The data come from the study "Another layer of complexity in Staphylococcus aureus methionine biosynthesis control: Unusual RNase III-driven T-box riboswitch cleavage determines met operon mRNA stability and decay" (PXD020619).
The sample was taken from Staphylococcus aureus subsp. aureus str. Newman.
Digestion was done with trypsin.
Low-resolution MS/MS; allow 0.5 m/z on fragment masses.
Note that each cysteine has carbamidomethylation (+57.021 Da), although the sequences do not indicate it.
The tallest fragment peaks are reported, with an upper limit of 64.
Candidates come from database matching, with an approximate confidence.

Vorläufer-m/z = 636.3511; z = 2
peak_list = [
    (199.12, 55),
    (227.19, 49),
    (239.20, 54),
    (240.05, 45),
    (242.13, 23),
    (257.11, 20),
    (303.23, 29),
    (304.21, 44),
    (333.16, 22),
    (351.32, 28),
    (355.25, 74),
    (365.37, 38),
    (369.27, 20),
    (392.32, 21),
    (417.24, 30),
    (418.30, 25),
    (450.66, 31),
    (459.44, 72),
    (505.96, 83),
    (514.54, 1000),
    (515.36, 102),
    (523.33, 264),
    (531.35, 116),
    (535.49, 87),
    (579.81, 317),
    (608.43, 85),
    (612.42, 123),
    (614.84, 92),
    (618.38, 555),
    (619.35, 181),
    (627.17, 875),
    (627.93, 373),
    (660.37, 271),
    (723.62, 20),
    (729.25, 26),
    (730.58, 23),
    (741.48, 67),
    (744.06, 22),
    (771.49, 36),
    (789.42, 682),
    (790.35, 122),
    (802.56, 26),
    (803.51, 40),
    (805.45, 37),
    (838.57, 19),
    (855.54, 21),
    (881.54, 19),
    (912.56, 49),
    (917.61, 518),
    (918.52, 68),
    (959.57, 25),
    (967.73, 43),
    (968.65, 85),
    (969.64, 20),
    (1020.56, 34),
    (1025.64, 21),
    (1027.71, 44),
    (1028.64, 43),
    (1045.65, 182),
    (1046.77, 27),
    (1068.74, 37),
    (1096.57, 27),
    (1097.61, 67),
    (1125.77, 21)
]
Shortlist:
1) LLQKEENLER, 0.99
PTMs: none; Intensity explained: 67%; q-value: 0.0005; Protein match: Ribonuclease Y (rny, A6QGI5); Position in protein: 90-99; Protein's organism: Staphylococcus aureus; Precursor neutral mass: 1270.688 Da
Fragment annotation:
* 514.54 = y8-H2O²⁺
* 627.17 = p-H2O²⁺
* 789.42 = y6
* 917.61 = y7
* 579.81 = y9²⁺
* 660.37 = y5
* 523.33 = y8²⁺
* 1045.65 = y8
* 612.42 = b5
* 790.35 = y6 M+1
* 531.35 = y4
* 968.65 = b8
* 355.25 = b3
* 459.44 = y7²⁺
* 918.52 = y7 M+1
* 1097.61 = b9
* 741.48 = b6
* 227.19 = b2
* 304.21 = y2
* 771.49 = y6-H2O
* 417.24 = y3
* 1046.77 = y8 M+1
* 855.54 = b7
* 969.64 = b8 M+1
* 838.57 = b7-NH3